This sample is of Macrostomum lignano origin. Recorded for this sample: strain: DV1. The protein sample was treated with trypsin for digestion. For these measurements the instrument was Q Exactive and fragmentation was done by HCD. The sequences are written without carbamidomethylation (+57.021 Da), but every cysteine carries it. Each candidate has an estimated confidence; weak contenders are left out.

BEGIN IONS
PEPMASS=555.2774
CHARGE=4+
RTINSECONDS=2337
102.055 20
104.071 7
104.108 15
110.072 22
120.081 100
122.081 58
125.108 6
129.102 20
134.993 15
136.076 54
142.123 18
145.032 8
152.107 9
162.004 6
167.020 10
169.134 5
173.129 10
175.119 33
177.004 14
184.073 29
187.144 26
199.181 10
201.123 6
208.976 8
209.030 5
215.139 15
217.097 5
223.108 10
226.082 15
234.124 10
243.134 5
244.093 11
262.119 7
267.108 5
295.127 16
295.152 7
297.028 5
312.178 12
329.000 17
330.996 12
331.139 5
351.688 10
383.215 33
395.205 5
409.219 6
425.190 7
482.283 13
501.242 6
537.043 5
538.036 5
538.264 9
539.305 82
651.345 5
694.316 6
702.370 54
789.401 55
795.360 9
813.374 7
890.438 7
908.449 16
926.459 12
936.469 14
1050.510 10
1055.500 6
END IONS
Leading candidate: LTGLHETSSIENFSYGVAHR, high, 99%
Modifications: none
Elemental formula: C97H148N28O32
Precursor error: -0.4 ppm
Matched intensity: 64%
Backbone bonds with an ion: 12 of 19
Order not fixed by the main ion series: L1-T2, G3-E6, T7-S9, I10-E11
Matched peaks:
- 175.119: y1
- 312.178: y2
- 383.215: y3
- 482.283: y4
- 539.305: y5
- 702.370: y6
- 351.688: y6(2+)
- 789.401: y7
- 395.205: y7(2+)
- 936.469: y8
- 1050.510: y9
- 215.139: b2
- 651.345: b6
- 926.459: b9
- 295.152: y2-NH3
- 908.449: b9-H2O
- 187.144: a2
- 173.129: internal-SI-CO
- 201.123: internal-SI
- 226.082: internal-EN-H2O
- 234.124: internal-NF-CO
- 243.134: internal-IE
- 244.093: internal-EN
- 262.119: internal-NF
- 267.108: internal-HE
- 409.219: internal-TGLH
- 102.055: imm(E)
- 110.072: imm(H)
- 120.081: imm(F)
- 136.076: imm(Y)